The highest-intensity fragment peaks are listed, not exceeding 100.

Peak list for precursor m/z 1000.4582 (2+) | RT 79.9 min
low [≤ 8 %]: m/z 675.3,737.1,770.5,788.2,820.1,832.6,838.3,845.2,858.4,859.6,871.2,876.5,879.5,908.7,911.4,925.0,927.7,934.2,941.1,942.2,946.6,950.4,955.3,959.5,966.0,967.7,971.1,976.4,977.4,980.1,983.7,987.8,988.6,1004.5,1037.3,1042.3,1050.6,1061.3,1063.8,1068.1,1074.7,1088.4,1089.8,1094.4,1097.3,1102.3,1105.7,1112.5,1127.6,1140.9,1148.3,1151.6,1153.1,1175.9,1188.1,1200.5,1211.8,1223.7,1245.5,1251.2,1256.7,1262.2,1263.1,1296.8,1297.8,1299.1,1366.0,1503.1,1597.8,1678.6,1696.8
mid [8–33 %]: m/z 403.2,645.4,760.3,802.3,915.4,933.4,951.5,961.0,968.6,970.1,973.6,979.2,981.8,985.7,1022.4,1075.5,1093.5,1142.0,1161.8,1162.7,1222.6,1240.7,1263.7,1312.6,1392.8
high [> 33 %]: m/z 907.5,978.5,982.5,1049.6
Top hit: EYDAEETLAAFDELVER
Assignment confidence: 0.99
Modified residues: none
Elemental formula: C87H130N20O34
Mass error: -2.0 ppm
Share of listed intensity explained: 49%
Backbone bonds with an ion: 10 of 16
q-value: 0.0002
Neutral mass: 1998.902 Da
Stretches of unproven order: E1-E5, E13-L14, E16-R17
Labelled peaks: y3 403.2, y5 645.4, y6 760.3, b7 838.3, y7 907.5, y7 iso1 908.7, b8-18 933.4, b8-18 iso1 934.2, b8 951.5, y8 978.5, b9-18 1004.5, b9 1022.4, y9 1049.6, y9 iso1 1050.6, b10-18 1075.5, b10 1093.5, b10 iso1 1094.4, y10 1162.7, b11-18 1222.6, b11-18 iso1 1223.7, b11 1240.7, y11 1263.7, y12 1392.8, b14 1597.8, b15 1696.8

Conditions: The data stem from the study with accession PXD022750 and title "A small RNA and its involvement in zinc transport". The sample was prepared from Haloferax volcanii. Cells lysed by sonication; cytosolic and membrane fractions separated by ultracentrifugation; 20 µg protein by 1D SDS-PAGE, 10 gel slices, in-gel trypsin digestion; C18 nano-LC (EASY-nLC II), 86 min gradient, LTQ Orbitrap Velos Pro, label-free. Sample details: strain: H66; genotype: wild type; material: cells; extract: cytosolic fraction; medium: Hv-Ca medium with uracil; time: exponential phase (OD650 0.6-0.74). Proteolysis was carried out with trypsin. Note that the data were acquired on LTQ Orbitrap Velos with CID fragmentation. Fragment m/z values are accurate only to about 0.5.